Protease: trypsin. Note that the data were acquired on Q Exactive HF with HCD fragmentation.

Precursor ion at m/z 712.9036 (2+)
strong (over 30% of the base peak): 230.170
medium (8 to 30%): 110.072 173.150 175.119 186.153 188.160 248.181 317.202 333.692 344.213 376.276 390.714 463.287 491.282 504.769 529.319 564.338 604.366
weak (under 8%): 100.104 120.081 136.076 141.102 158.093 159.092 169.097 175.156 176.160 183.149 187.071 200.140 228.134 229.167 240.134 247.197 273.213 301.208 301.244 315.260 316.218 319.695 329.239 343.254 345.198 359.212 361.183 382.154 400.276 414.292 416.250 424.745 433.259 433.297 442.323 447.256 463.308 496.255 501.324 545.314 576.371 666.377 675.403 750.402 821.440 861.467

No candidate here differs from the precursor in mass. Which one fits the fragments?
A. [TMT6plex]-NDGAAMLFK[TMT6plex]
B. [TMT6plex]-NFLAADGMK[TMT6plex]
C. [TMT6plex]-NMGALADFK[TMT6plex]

The answer is B. Matching the b and y ions to the spectrum gives 2 for A, 9 for B and 2 for C.

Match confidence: almost certain
Marked peaks:
376.276 y1 +K[TMT6plex]
564.338 y3 +GM
750.402 y5 +AD
821.440 y6 +A
344.213 b1 +[TMT6plex]-N
491.282 b2 +F
604.366 b3 +L
675.403 b4 +A
861.467 b6 +AD
316.218 a1
463.287 a2
576.371 a3
120.081 F immonium
230.170 intact tag